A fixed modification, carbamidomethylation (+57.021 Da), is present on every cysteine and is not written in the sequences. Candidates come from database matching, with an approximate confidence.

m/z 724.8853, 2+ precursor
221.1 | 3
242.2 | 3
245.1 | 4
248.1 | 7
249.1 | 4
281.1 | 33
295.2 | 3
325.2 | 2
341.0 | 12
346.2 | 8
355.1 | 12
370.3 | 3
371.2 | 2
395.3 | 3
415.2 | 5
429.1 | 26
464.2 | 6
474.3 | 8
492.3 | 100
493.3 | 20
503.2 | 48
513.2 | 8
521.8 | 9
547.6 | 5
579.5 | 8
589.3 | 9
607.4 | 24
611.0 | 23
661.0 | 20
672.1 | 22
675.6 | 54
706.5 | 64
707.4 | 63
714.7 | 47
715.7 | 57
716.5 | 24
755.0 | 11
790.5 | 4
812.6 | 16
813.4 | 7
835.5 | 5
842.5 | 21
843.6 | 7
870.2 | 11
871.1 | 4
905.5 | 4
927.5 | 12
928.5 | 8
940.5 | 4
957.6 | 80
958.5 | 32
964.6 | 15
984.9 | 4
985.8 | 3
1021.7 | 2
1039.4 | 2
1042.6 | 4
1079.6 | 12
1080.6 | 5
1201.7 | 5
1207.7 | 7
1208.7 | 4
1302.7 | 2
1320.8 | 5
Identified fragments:
* 242.2 = b2
* 248.1 = y2
* 370.3 = b3
* 395.3 = y3
* 474.3 = y4-H2O
* 492.3 = y4
* 493.3 = y4 13C
* 607.4 = y5
* 661.0 = y11 2+
* 715.7 = p-H2O 2+
* 835.5 = y7
* 842.5 = b7
* 843.6 = b7 13C
* 940.5 = b8-NH3
* 957.6 = b8
* 958.5 = b8 13C
* 964.6 = y8
* 1079.6 = y9
* 1080.6 = y9 13C
* 1201.7 = b10
* 1207.7 = y10
* 1208.7 = y10 13C
* 1320.8 = y11
First choice: KIKDEIDDPFTK
Chance of being right: 99%
Modified residues: none; Formula: C65H105N15O22; Theoretical neutral mass: 1447.7559 Da; Explained intensity: 43%; Bonds covered: 9 of 11; Protein: SWI/SNF chromatin-remodeling complex subunit SWI1 (SWI1, P09547); Species: Saccharomyces cerevisiae; Precursor neutral mass: 1447.756 Da

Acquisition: The sample comes from Saccharomyces cerevisiae. The study asks whether the histone H3K4 methyltransferase complex SET1C/COMPASS interacts with and methylates the SWI/SNF remodeler subunit Snf2 in vivo. GFP-tagged Snf2 was affinity-purified with GFP nanobodies from wild-type and set1 deletion yeast strains (three biological replicates each, plus untagged controls), and co-purifying proteins and modifications were identified by LC-MS/MS. Sample details: material: Snf2-GFP affinity purification; extract: GFP nanobody pull-down, in-gel trypsin digest. Digest: trypsin. Instrument | Orbitrap Fusion. Fragment tolerance: 0.5 m/z.